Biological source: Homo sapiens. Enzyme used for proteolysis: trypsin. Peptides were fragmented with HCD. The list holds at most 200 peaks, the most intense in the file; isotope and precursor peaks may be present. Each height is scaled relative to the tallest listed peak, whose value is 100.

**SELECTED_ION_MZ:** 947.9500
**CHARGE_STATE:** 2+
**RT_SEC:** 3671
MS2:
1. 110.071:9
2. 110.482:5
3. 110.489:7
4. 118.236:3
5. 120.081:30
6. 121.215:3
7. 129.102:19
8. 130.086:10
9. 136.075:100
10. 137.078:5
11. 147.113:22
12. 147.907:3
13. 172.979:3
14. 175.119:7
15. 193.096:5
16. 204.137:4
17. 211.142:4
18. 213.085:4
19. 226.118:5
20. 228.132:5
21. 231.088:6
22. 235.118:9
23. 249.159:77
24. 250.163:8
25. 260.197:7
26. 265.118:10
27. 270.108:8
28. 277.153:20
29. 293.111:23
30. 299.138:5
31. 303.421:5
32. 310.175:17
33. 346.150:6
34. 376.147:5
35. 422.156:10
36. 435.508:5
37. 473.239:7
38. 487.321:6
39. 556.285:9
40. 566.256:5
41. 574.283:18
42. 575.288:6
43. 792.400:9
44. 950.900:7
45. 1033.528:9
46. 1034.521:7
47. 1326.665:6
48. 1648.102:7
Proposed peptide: YLYEEYLQAFTYYK with an M+1 precursor
Probability: 90%
Mods: none
Chemical formula: C94H124N16O26
Backbone bonds with an ion: 7 of 13
From protein: ATP-binding cassette sub-family D member 3 (ABCD3, P28288)
Position in protein: 161-174
Taxon: Homo sapiens
Order taken from the database: Y1-L2, Y3-Y6, L7-Q8, A9-F10
Labelled peaks: 136.08 imm. Y, 249.16 a2, 120.08 imm. F, 293.11 int. YE, 147.11 y1, 277.15 b2, 129.10 y1-18, 574.28 y4, 310.18 y2, 130.09 y1-17, 265.12 int. TY, 422.16 int. YEE, 556.29 y4-18, 792.40 y6, 1033.53 y8, 250.16 a2 M+1, 473.24 y3, 575.29 y4 M+1, 137.08 imm. Y M+1